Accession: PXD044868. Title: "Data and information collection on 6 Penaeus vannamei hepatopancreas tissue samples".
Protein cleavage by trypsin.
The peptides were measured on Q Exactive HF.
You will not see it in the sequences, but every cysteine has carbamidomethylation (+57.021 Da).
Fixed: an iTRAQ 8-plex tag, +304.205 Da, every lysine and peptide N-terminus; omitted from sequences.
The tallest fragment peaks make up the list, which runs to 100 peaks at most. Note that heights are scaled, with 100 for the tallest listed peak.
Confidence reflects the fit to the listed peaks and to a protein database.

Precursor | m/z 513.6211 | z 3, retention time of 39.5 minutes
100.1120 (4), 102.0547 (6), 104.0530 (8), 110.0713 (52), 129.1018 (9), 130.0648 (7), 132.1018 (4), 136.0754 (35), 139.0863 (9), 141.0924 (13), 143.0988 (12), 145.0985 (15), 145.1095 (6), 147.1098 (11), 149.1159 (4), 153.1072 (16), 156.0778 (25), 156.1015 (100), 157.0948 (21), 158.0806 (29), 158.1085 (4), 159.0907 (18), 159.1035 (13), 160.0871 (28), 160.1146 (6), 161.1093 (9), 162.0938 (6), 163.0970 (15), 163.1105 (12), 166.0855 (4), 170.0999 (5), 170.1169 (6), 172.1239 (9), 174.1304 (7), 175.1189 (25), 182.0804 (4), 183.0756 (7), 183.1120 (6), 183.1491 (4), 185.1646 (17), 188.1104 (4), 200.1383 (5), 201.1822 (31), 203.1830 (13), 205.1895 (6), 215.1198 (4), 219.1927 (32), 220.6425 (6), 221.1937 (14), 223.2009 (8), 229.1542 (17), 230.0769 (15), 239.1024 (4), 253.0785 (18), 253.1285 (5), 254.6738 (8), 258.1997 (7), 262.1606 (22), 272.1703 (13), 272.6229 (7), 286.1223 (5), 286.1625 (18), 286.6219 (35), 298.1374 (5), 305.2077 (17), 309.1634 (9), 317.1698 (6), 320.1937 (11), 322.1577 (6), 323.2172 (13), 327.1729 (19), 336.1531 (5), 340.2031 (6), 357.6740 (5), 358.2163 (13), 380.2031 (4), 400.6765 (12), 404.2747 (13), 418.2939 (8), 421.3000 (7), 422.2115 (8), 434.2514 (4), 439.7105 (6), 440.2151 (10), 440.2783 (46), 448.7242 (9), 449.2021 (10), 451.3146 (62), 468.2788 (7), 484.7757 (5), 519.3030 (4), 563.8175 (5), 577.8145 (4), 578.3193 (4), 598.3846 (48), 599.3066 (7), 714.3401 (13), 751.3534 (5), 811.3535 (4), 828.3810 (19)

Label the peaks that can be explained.
immonium M = 104.0530; immonium Y = 136.0754; a1+ = 440.2783; y1+ = 451.3146; b1+ = 468.2788; y2+ = 598.3846; b2+ = 599.3066; b3+ = 714.3401; b4-NH3+ = 811.3535; b4+ = 828.3810

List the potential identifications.
YMDNIFK
Conf.: high, 95%

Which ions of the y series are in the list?
y1 and y2.

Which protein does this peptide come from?
Hemocyanin subunit L2 (C7M84_018733, A0A423SGU8), residues 50 to 56 (other genes whose proteins hold it: 28).

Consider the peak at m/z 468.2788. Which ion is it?
The identity of the m/z 468.2788 peak is b1+: the first residue (Y), charge 1+.

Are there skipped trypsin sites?
Zero missed sites.